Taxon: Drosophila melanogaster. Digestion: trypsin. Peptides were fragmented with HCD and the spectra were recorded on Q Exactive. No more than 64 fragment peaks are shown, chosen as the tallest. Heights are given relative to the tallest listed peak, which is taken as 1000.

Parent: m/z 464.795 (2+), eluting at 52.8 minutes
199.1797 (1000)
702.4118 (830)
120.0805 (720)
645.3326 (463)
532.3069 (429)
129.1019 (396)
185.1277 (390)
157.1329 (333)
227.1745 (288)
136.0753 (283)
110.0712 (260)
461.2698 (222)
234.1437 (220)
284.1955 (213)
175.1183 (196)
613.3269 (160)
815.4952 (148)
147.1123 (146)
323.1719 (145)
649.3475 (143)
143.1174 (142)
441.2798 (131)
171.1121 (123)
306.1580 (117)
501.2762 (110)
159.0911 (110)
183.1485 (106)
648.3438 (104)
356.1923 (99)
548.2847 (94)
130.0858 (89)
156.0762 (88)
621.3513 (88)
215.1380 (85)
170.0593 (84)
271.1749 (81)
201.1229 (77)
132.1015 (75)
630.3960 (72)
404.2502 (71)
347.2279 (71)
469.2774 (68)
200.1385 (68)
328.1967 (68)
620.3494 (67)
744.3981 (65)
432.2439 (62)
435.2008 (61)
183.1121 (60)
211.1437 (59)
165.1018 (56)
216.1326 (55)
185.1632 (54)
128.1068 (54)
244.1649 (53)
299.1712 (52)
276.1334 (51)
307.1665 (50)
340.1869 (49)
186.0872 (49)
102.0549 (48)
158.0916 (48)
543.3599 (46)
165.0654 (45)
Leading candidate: LLGIAGGLSK (prob. 99%)
Modified residues: none
Formula: C42H77N11O12
Bond coverage: 9 of 9
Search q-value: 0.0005
Source protein: U4/U6 small nuclear ribonucleoprotein Prp31 (Prp31, Q9VUM1)
Labelled peaks:
- 147.1123: y1
- 234.1437: y2
- 347.2279: y3
- 404.2502: y4
- 461.2698: y5
- 532.3069: y6
- 702.4118: y8
- 815.4952: y9
- 227.1745: b2
- 284.1955: b3
- 129.1019: y1-18
- 130.0858: y1-17
- 216.1326: y2-18
- 199.1797: a2
- 186.0872: internal AGG
- 299.1712: internal GIAG